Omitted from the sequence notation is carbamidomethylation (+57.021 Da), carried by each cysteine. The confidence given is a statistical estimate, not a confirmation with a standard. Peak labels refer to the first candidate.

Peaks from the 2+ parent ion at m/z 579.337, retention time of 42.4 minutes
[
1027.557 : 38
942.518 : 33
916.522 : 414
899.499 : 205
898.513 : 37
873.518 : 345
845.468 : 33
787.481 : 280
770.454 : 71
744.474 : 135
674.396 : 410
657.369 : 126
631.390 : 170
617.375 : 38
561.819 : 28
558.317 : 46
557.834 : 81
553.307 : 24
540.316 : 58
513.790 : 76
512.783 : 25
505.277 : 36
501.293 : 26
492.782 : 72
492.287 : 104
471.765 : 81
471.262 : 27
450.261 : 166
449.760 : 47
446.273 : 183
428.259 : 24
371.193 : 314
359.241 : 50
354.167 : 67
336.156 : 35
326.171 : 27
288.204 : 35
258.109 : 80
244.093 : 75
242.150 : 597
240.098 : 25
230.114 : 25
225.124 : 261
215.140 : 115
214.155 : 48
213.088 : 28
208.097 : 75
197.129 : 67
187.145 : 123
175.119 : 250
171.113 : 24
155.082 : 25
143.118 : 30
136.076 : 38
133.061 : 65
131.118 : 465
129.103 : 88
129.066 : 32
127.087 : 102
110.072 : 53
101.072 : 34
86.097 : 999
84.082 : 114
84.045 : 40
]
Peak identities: [(84.045, "immonium E-H2O"), (86.097, "immonium L/I"), (101.072, "immonium Q"), (143.118, "int(IG-CO)"), (171.113, "int(IG)"), (175.119, "y1"), (214.155, "a2"), (225.124, "b2-NH3"), (230.114, "int(QE-CO)"), (240.098, "int(QE-H2O)"), (242.150, "b2"), (258.109, "int(QE)"), (288.204, "y2"), (354.167, "b3-NH3"), (359.241, "y3"), (371.193, "b3"), (428.259, "y4-H2O"), (446.273, "y4"), (449.760, "y8-H2O++"), (513.790, "y9-H2O++"), (617.375, "y5"), (657.369, "y6-NH3"), (674.396, "y6"), (770.454, "y7-NH3"), (787.481, "y7"), (898.513, "y8-H2O"), (899.499, "y8-NH3"), (916.522, "y8"), (1027.557, "y9-NH3")]
Interpretation: LQEIGK[Carbamyl]SAIR
Match probability: 0.90
Modified residues: carbamylation on K6 | Molecular formula: C49H88N16O16 | Calculated monoisotopic mass: 1156.6564 Da | Explained intensity: 62%

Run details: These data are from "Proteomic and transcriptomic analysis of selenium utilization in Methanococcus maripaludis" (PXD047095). Organism of origin: Methanococcus maripaludis. Sample conditions: strain: JJ (DSM 2067); genome: CP026606; material: cells; medium: McSe medium. Proteolysis was carried out with trypsin. Acquired on Q Exactive with HCD.